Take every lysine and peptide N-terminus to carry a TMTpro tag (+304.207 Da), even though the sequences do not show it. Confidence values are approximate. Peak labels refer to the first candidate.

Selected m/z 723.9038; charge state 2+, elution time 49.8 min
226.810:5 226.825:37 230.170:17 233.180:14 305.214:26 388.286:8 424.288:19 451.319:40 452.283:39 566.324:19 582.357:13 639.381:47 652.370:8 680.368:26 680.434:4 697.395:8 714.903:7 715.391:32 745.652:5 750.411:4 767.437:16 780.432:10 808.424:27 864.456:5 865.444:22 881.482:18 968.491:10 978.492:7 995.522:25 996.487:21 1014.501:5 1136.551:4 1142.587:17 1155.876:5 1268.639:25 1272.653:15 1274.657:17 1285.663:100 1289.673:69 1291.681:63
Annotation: 451.32 y1, 582.36 y2, 639.38 y3, 767.44 y4, 881.48 y5, 995.52 y6, 452.28 b1, 566.32 b2, 680.37 b3, 808.42 b4, 865.44 b5, 996.49 b6, 750.41 y4-NH3, 864.46 y5-NH3, 424.29 a1, 652.37 a3, 780.43 a4, 968.49 a6, 714.90 prec-H2O 2+, 715.39 prec-NH3 2+, 305.21 whole tag
Best match: FNNQGMK
Match probability: 0.99
Precursor mass error: -1.1 ppm; Bonds covered: 6 of 6; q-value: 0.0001; Residues the ladder does not order: none

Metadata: Material from Bdellovibrio bacteriovorus HD100 was analysed. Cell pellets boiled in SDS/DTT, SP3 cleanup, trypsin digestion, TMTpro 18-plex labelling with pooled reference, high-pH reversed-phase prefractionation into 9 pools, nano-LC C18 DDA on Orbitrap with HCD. The sample: strain: HD100 and K-12 MG1655; material: cell pellet; genotype: wild type; medium: Ca/HEPES buffer. For digestion, trypsin was used. The instrument was Orbitrap Fusion Lumos.